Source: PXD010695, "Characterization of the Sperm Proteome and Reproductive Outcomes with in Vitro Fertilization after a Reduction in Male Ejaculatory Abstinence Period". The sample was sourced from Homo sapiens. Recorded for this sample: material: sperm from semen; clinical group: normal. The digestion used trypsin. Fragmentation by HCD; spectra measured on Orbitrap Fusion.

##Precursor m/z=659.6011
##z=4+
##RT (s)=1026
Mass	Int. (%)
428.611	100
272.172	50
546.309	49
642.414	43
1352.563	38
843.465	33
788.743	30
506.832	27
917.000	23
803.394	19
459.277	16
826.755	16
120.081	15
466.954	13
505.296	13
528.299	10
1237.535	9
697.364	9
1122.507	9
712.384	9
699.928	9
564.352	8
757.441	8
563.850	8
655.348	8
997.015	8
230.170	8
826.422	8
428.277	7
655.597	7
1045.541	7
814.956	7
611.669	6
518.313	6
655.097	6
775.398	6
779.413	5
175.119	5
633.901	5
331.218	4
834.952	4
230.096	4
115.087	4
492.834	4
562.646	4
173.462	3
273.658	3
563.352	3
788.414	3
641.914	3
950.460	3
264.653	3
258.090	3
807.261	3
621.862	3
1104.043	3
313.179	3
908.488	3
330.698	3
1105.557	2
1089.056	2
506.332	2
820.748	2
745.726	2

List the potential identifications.
[TMT6plex]-TQSPC[Carbamidomethyl]FGDDDPAK[TMT6plex]K[TMT6plex]EPR (0.99)

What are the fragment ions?
120.081 imm. F; 175.119 y(1); 230.096 internal PC[Carbamidomethyl]-CO; 230.170 intact tag; 258.090 internal PC[Carbamidomethyl]; 272.172 y(2); 331.218 b(1); 428.611 y(7)³⁺; 459.277 b(2); 466.954 y(8)³⁺; 505.296 y(9)³⁺; 518.313 a(3); 528.299 b(3)-H2O; 546.309 b(3); 562.646 y(11)³⁺; 611.669 y(12)³⁺; 633.901 y(7)-NH3²⁺; 642.414 y(7)²⁺; 655.097 precursor-H2O⁴⁺; 655.348 precursor-NH3⁴⁺; 655.597 precursor-NH3⁴⁺+i; 697.364 y(14)³⁺; 699.928 y(8)²⁺; 745.726 b(14)³⁺; 757.441 y(9)²⁺; 775.398 a(5); 788.743 b(15)³⁺; 803.394 b(5); 814.956 y(10)²⁺; 834.952 y(11)-NH3²⁺; 843.465 y(11)²⁺; 908.488 y(12)-NH3²⁺; 917.000 y(12)²⁺; 950.460 b(6); 997.015 y(13)²⁺; 1045.541 y(14)²⁺; 1089.056 y(15)²⁺; 1122.507 b(8); 1237.535 b(9); 1352.563 b(10)

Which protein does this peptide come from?
Secernin-1 (SCRN1, Q12765), residues 320 to 336.

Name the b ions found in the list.
b1, b2, b3, b5, b6, b8, b9, b10, b14 and b15.